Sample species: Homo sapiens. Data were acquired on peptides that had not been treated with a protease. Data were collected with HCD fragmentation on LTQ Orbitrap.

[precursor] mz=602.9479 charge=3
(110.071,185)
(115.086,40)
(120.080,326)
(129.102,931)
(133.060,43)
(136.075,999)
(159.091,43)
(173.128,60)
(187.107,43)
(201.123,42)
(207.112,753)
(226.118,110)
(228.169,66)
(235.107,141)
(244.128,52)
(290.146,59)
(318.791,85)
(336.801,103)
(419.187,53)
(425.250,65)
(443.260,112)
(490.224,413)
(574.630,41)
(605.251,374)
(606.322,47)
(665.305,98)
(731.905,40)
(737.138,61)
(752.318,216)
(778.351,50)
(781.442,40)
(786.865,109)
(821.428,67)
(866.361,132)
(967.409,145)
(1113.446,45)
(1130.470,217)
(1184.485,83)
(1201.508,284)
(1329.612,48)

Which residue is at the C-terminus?
Aspartate, i.e. D.

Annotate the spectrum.
imm(Y)	136.075
a2	207.112
y4	490.224
y5	605.251
imm(F)	120.080
y10	1201.508
y9	1130.470
y6	752.318
y8	967.409
b2	235.107
y7	866.361
internal-GSV-H2O	226.118
y14^2+	786.865
y11^2+	665.305
y10-NH3	1184.485
internal-VK	228.169
y2	290.146
y3	419.187
internal-GSV	244.128
y14-NH3^2+	778.351
y11	1329.612
b6	606.322
y9-NH3	1113.446
internal-SV	187.107

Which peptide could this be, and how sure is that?
AYGSVKAYTNFDAERD (secure)